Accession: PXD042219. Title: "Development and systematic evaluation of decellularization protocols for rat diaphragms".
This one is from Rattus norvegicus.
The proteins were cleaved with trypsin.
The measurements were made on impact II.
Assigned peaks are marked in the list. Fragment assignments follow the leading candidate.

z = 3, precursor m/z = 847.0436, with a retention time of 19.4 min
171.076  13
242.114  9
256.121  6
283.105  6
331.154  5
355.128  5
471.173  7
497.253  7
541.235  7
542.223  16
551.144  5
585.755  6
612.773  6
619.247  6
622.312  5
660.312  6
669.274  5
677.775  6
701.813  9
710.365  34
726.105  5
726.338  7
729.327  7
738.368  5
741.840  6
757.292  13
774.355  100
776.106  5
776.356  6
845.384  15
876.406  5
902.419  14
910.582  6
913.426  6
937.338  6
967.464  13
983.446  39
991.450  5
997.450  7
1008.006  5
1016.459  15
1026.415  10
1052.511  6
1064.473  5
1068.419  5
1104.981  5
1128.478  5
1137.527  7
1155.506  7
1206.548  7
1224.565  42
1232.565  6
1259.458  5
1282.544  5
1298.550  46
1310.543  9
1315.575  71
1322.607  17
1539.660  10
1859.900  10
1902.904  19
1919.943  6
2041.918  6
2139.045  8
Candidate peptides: no peptide assigned